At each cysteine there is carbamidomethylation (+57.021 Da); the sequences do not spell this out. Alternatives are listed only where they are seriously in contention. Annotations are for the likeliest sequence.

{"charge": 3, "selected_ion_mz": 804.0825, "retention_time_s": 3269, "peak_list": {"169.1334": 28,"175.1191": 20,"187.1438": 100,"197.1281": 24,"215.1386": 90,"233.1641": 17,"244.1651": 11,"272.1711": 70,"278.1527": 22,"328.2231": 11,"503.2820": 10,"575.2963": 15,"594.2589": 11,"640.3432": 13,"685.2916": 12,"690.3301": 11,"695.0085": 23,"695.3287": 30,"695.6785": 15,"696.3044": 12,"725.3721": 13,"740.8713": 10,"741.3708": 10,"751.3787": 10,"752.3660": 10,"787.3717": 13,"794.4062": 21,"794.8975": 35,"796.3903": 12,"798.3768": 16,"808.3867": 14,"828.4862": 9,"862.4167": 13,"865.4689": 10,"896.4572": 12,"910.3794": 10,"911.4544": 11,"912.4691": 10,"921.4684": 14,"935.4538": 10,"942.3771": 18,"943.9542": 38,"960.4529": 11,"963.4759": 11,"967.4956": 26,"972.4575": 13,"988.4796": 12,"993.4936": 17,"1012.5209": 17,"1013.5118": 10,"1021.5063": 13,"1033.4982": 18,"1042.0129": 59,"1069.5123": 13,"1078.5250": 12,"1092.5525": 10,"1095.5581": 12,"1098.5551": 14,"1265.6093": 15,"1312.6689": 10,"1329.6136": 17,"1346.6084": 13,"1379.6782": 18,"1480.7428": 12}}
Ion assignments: 187.1438 is a2, 197.1281 is b2-H2O, 215.1386 is b2, 328.2231 is b3, 503.2820 is y4, 640.3432 is y5, 695.0085 is y18^3+, 740.8713 is y13^2+, 741.3708 is y13^2+ isotope, 751.3787 is y6-NH3, 796.3903 is y14-H2O^2+, 862.4167 is y15^2+, 896.4572 is y7, 943.9542 is y16^2+, 967.4956 is y8, 993.4936 is y17^2+, 1033.4982 is y18-NH3^2+, 1042.0129 is y18^2+, 1078.5250 is y9-NH3, 1095.5581 is y9, 1098.5551 is y19^2+, 1480.7428 is y13
Assignment: TILPVYNETGNLQAQQHNIEK
Estimated probability: 99%
PTMs: none
Monoisotopic mass: 2409.2288 Da
Backbone bonds with an ion: 11 of 20
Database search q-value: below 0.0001
Protein match: Exocyst complex component 7 (A0A7M7HC54)
Protein positions: 69-89
Measured neutral mass: 2409.226 Da
Likely co-fragmented peptide: FLDDGHLITGSGDMK (2+), giving 278.1527 is y2, 594.2589 is y6, 685.2916 is b6, 798.3768 is b7, 808.3867 is y8, 921.4684 is y9

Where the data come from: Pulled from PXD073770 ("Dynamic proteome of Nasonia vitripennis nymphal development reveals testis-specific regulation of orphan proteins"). Organism of origin: Nasonia vitripennis. The proteins were cleaved with trypsin. Measurements were performed with Q Exactive HF as the instrument.